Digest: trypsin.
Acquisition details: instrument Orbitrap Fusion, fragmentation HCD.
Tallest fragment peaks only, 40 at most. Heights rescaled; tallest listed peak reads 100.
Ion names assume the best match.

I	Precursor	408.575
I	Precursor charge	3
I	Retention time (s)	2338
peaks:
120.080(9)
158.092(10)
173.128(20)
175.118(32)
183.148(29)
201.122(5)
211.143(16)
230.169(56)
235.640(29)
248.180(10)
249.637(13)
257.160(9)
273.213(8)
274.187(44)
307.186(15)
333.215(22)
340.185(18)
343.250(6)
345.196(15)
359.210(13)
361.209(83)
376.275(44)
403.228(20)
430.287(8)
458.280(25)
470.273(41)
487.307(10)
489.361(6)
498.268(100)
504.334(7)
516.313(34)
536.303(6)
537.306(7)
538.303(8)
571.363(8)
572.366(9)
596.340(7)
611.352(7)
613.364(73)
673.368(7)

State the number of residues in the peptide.
The peptide has 8 residues.

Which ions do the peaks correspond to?
175.118 y1; 274.187 y2; 403.228 y3; 516.313 y4; 613.364 y5; 307.186 y5 2+; 361.209 b1; 498.268 b2; 249.637 b2 2+; 611.352 b3; 158.092 y1-NH3; 257.160 y2-NH3; 596.340 y5-NH3; 333.215 a1; 470.273 a2; 183.148 int(IP-CO); 211.143 int(IP); 340.185 int(PLE); 230.169 whole tag

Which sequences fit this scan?
[TMT6plex]-MHIPLEVR
Est. probability: 99%

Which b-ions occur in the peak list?
b1, b2 and b3.

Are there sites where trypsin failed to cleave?
Count: 0.